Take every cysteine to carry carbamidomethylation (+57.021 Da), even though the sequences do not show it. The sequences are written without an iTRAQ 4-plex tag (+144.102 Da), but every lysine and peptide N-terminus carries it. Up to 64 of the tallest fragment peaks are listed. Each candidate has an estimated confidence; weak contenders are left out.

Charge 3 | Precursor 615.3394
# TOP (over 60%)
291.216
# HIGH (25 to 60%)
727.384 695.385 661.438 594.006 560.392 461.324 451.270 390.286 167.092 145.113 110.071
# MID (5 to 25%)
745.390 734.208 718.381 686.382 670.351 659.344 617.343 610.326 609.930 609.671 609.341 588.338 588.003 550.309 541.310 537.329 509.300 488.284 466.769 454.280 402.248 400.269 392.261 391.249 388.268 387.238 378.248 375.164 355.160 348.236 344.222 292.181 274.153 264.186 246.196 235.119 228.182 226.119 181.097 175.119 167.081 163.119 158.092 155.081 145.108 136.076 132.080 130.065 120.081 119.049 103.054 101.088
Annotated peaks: H immonium 110.071; F immonium 120.081; GP internal 155.081; PQ internal 226.119; PH internal 235.119; a1 264.186; y1 291.216; b1 292.181; PQE internal 355.160; y2 390.286; b2 391.249; y3 461.324; y9-H2O²⁺ 541.310; y9²⁺ 550.309; y4 560.392; parent-CH4SO³⁺ 594.006; parent-H2O³⁺ 609.341; parent-NH3³⁺ 609.671; y5 661.438; y11-NH3²⁺ 670.351; y12-CH4SO²⁺ 695.385; y12-H2O²⁺ 718.381; y12²⁺ 727.384
Peptide call: FVPQEM(+15.99)GPHTVAVK (confidence 0.98)
Modifications: oxidation on M6 | Formula: C78[13C]6H134N20[15N]2O22S | Calculated monoisotopic mass: 1842.9906 Da | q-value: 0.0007 | From protein: Filamin-C (FLNC, Q14315) | Position in protein: 2278-2291 | Stretches of unproven order: P3-E5, M6-H9

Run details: Sample source (organism): Homo sapiens. The peptides result from digestion with trypsin. These are HCD spectra acquired on LTQ Orbitrap.